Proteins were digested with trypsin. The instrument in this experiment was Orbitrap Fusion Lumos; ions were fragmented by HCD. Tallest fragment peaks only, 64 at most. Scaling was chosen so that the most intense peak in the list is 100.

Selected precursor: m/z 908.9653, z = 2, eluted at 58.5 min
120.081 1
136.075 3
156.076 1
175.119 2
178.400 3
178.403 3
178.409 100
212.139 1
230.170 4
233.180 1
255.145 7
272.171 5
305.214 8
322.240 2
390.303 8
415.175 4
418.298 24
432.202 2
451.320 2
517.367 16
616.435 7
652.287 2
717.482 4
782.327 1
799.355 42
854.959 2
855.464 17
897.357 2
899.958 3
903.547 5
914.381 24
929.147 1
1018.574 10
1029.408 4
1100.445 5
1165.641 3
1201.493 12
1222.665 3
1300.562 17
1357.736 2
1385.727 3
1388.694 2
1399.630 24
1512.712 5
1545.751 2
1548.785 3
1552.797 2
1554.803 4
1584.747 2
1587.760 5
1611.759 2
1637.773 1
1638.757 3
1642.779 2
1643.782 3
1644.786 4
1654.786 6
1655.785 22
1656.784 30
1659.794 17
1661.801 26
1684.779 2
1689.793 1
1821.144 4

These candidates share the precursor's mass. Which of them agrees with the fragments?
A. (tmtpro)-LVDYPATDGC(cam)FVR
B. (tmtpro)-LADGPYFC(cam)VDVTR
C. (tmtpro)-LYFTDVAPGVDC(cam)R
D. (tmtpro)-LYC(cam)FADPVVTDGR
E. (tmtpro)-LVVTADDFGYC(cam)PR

Candidate E.

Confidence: 0.99
Explained peaks:
120.08 imm. F
136.08 imm. Y
175.12 y1
255.15 y2-NH3
272.17 y2
305.21 whole tag
390.30 a1
415.18 y3-NH3
418.30 b1
432.20 y3
517.37 b2
616.44 b3
652.29 y5
717.48 b4
782.33 y6-NH3
799.36 y6
897.36 y7-NH3
899.96 precursor-H2O++
903.55 b6
914.38 y7
1018.57 b7
1029.41 y8
1100.45 y9
1165.64 b8
1201.49 y10
1222.67 b9
1300.56 y11
1357.74 a10
1385.73 b10
1399.63 y12
1545.75 b11